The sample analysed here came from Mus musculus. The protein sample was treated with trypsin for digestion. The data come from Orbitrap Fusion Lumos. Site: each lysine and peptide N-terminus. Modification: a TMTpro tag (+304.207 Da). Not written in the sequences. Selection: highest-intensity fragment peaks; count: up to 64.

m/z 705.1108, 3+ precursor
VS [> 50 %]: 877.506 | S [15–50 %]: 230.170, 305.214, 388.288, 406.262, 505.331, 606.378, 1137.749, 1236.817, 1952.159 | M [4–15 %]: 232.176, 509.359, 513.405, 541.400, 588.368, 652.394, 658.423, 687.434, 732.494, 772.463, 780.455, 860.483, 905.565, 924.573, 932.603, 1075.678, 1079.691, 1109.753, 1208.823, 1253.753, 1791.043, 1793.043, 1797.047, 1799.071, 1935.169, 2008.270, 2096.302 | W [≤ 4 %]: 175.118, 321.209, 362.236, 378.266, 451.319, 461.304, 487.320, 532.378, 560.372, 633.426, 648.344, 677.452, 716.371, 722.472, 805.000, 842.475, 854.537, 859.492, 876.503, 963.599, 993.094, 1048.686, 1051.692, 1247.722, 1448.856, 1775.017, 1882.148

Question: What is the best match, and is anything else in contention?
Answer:
* TVTVKVPQKNS - confident, 99%

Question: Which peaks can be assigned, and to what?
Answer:
* 305.214 = intact tag
* 378.266 = a(1)
* 406.262 = b(1)
* 487.320 = b(2)-H2O
* 505.331 = b(2)
* 532.378 = VK internal
* 560.372 = b(5)-H2O 2+
* 588.368 = b(3)-H2O
* 606.378 = b(3)
* 633.426 = TVK internal
* 652.394 = y(3)
* 658.423 = PQK internal
* 687.434 = b(4)-H2O
* 732.494 = VTVK internal
* 772.463 = PQKN internal
* 780.455 = y(4)
* 805.000 = y(9) 2+
* 854.537 = y(10) 2+
* 859.492 = y(5)-H2O
* 860.483 = y(5)-NH3
* 877.506 = y(5)
* 1109.753 = a(5)
* 1137.749 = b(5)
* 1208.823 = a(6)
* 1236.817 = b(6)
* 2008.270 = b(10)

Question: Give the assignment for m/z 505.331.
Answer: The peak at m/z 505.331 belongs to b(2), i.e. the first 2 residues (TV), charge 1+.

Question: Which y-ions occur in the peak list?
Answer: y3, y4, y5, y9 and y10.

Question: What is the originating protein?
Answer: Aldehyde dehydrogenase, mitochondrial (Aldh2, P47738), residues 509 to 519.

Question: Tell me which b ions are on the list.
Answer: b1, b2, b3, b5, b6 and b10.